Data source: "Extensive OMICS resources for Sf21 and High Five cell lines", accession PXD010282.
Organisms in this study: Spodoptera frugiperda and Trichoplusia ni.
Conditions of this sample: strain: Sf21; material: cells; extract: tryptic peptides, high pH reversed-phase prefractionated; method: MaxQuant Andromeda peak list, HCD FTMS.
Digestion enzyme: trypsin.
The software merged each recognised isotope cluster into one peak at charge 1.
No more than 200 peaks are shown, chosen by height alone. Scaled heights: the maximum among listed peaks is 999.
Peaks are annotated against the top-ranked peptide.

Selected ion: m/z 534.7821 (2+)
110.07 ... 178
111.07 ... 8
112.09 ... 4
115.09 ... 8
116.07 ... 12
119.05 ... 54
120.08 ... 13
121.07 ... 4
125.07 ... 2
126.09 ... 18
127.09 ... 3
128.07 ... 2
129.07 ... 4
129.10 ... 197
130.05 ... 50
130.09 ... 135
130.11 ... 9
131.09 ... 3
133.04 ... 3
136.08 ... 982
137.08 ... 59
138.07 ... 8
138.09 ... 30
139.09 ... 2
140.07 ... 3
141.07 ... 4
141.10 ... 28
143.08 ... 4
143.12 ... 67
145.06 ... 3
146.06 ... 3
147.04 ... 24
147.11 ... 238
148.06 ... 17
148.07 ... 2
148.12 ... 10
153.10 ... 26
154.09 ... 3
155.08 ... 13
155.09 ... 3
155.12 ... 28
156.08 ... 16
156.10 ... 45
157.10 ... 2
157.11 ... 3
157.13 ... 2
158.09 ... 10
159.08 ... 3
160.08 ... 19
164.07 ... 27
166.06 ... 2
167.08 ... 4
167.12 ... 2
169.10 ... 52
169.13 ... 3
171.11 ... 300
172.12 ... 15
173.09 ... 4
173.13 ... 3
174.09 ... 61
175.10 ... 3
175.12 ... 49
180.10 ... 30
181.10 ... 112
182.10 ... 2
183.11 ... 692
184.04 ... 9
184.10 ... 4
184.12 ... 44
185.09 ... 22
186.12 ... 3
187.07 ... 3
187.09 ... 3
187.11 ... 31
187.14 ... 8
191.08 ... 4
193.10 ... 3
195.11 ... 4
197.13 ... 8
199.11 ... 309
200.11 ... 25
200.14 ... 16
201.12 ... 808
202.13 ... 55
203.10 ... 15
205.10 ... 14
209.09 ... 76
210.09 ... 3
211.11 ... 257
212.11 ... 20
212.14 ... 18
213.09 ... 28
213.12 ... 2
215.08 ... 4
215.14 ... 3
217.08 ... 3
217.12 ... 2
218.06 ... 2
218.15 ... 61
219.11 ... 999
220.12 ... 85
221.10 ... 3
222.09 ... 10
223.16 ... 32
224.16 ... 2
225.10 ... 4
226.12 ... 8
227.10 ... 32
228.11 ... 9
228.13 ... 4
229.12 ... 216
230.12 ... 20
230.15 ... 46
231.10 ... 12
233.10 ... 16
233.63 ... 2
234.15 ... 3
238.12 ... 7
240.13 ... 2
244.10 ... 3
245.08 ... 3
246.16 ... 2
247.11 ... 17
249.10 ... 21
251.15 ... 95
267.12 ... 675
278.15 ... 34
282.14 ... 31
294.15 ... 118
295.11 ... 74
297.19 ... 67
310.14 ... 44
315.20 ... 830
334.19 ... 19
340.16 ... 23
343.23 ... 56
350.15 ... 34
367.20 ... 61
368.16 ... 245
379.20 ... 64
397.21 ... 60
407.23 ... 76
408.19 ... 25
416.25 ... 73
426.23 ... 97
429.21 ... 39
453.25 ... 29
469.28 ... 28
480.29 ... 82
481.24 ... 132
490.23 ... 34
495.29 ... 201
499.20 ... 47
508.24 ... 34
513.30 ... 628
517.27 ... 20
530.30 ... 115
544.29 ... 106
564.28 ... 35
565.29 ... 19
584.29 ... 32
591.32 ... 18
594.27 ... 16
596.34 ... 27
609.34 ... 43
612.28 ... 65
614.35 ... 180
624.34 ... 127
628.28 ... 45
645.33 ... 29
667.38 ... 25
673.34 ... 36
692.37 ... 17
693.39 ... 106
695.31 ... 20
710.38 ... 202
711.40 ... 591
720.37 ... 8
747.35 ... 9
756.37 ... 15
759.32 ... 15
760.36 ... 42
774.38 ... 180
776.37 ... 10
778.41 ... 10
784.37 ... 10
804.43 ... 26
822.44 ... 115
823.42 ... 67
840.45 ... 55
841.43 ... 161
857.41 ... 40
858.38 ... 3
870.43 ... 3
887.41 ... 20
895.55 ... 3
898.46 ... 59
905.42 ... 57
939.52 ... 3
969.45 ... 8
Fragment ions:
mz,ion
129.10,y1-H2O
130.09,y1-NH3
130.11,y1-H2O M+1
131.09,y1-NH3 M+1
147.11,y1
148.12,y1 M+1
200.14,y2-H2O
201.12,a2
202.13,a2 M+1
211.11,b2-H2O
212.11,b2-H2O M+1
218.15,y2
229.12,b2
230.12,b2 M+1
297.19,y3-H2O
315.20,y3
367.20,int(PTPA)
397.21,int(PTPT)
416.25,y4
495.29,y5-H2O
513.30,y5
596.34,y6-H2O
614.35,y6
693.39,y7-H2O
711.40,y7
822.44,y8-H2O
823.42,y8-NH3
840.45,y8
939.52,y9
Leading candidate: EVEPTPTPAK
Estimated confidence: 0.99
Mods: none; Formula: C47H77N11O17; Monoisotopic mass: 1067.5499 Da; Precursor error: -0.2 ppm; Intensity explained: 36%; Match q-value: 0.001; Protein match: Mortality factor 4-like protein 1 (LOC118274222, A0A2H1V4I3); Protein's organism: Spodoptera frugiperda; Precursor neutral mass: 1067.550 Da; Order not fixed by the main ion series: none